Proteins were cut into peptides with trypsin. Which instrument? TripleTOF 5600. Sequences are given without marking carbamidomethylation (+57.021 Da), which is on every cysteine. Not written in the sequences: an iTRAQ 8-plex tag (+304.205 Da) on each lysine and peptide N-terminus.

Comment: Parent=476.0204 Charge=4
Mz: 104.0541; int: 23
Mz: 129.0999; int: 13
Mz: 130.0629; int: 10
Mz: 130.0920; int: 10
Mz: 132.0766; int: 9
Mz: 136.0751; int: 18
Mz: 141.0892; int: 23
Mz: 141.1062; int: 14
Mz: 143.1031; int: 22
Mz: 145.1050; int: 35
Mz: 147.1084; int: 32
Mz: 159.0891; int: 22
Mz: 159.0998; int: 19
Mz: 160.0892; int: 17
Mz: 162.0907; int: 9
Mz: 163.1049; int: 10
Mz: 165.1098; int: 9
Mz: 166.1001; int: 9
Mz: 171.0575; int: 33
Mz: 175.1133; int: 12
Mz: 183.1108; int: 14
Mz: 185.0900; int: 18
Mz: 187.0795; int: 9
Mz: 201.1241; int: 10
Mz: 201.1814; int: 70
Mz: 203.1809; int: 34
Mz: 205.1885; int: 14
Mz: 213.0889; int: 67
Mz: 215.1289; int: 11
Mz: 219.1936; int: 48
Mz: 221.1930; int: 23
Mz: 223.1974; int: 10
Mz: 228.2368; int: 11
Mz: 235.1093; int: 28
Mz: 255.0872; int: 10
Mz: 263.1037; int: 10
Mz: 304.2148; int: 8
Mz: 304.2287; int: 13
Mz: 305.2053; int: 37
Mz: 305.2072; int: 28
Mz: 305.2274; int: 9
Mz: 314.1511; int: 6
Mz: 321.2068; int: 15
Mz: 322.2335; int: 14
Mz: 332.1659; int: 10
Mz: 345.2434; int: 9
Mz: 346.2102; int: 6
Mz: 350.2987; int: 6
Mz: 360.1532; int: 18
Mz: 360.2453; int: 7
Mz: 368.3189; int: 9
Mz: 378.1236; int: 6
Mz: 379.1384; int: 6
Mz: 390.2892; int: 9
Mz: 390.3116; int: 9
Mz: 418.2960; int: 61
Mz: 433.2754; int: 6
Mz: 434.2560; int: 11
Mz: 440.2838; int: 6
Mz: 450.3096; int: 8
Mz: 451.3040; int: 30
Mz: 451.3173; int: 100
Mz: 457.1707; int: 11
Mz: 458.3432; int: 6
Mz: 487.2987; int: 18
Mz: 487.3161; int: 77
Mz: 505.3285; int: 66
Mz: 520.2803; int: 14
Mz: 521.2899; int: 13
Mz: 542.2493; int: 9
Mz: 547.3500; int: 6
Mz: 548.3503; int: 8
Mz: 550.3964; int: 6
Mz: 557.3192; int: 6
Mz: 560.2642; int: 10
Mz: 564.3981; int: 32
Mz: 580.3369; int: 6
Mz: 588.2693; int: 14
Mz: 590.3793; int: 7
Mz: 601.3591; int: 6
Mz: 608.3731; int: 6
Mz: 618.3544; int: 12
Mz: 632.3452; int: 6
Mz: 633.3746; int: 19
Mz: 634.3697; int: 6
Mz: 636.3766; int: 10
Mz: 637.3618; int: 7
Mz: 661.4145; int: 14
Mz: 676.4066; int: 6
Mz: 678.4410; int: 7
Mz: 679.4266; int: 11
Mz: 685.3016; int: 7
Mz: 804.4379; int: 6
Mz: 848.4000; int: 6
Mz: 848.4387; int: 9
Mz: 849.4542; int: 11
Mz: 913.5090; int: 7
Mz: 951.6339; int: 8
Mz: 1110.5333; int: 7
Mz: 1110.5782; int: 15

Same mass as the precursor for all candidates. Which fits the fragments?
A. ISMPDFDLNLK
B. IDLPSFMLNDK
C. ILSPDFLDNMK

A
Matches (b and y ions) = 8 for A, 2 for B and 2 for C.

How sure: 99%
Peak assignments:
| m/z | ion |
|---|---|
| 104.05 | Imm-M |
| 360.15 | internal PDF |
| 418.30 | b1 |
| 451.32 | y1 |
| 487.32 | b2-H2O |
| 505.33 | b2 |
| 564.40 | y2 |
| 608.37 | a3 |
| 618.35 | b3-H2O |
| 636.38 | b3 |
| 661.41 | y3-NH3 |
| 678.44 | y3 |
| 848.44 | b5 |
| 1110.53 | b7 |